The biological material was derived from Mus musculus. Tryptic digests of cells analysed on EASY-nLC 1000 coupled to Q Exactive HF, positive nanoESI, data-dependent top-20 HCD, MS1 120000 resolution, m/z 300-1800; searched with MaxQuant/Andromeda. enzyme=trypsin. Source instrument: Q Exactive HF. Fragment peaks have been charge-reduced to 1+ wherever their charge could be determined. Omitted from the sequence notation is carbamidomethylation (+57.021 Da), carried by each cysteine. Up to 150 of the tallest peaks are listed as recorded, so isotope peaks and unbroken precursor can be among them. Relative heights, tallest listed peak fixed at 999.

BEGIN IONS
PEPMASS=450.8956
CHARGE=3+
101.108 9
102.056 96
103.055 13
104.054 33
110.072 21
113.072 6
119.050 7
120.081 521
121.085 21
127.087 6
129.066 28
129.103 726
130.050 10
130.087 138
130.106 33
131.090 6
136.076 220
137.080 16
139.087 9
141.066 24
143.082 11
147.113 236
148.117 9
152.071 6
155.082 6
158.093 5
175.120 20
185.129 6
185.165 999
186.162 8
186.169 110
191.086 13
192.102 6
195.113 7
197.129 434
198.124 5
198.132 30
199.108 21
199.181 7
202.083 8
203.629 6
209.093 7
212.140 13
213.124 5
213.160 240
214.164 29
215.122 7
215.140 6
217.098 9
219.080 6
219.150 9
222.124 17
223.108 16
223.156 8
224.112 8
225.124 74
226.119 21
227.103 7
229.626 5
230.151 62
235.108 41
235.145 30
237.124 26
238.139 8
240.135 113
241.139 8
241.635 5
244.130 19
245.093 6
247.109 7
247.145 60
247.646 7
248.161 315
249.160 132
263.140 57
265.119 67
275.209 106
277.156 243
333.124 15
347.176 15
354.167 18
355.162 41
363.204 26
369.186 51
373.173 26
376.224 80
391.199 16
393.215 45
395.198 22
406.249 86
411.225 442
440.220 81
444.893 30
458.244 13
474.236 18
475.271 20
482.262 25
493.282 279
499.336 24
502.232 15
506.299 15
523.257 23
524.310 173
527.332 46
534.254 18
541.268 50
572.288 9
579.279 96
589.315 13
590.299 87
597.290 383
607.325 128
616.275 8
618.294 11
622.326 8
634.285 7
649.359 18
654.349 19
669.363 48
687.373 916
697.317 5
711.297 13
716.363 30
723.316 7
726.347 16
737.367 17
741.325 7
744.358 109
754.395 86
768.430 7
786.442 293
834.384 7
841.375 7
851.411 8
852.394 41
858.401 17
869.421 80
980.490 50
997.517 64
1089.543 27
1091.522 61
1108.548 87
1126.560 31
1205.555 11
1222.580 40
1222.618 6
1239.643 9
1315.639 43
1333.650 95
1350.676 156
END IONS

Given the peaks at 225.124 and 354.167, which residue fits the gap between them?
The peaks are 129.043 apart, matching glutamate (E) with residue mass 129.043.

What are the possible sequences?
[-17.0265]-QLEKDFNSMKK [very high, 99%]

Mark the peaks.
m/z 101.108: imm(K)
m/z 102.056: imm(E)
m/z 104.054: imm(M)
m/z 120.081: imm(F)
m/z 121.085: imm(F) isotope
m/z 129.103: y1-H2O
m/z 130.087: y1-NH3
m/z 130.106: y1-H2O isotope
m/z 131.090: y1-NH3 isotope
m/z 147.113: y1
m/z 148.117: y1 isotope
m/z 195.113: y3-NH3++
m/z 197.129: a2
m/z 198.132: a2 isotope
m/z 203.629: y3++
m/z 225.124: b2
m/z 238.139: y4-H2O++
m/z 241.635: b4++
m/z 247.145: y4++
m/z 247.646: y4++ isotope
m/z 275.209: y2
m/z 333.124: NSM internal
m/z 347.176: SMK internal
m/z 354.167: b3
m/z 355.162: EKD-H2O internal
m/z 369.186: y6-NH3++
m/z 373.173: EKD internal
m/z 391.199: KDF internal
m/z 406.249: y3
m/z 444.893: precursor-H2O+++
m/z 475.271: y4-H2O
m/z 482.262: b4
m/z 493.282: y4
m/z 579.279: b5-H2O
m/z 589.315: y5-H2O
m/z 590.299: y5-NH3
m/z 597.290: b5
m/z 607.325: y5
m/z 716.363: a6
m/z 726.347: b6-H2O
m/z 737.367: y6-NH3
m/z 744.358: b6
m/z 754.395: y6
m/z 841.375: b7-NH3
m/z 851.411: y7-H2O
m/z 852.394: y7-NH3
m/z 858.401: b7
m/z 869.421: y7
m/z 980.490: y8-NH3
m/z 997.517: y8
m/z 1108.548: y9-H2O
m/z 1126.560: y9
m/z 1222.618: y10-NH3
m/z 1239.643: y10
m/z 1350.676: precursor

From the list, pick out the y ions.
y1, y2, y3, y4, y5, y6, y7, y8, y9 and y10.

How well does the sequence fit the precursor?
m/z calculated: 450.8956. Resulting error: 0.0 ppm.

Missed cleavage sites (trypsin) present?
Missed cleavages: 2; C-terminal to K4 and K10.

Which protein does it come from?
Large ribosomal subunit protein uL3 (Rpl3, P27659), residues 145 to 155.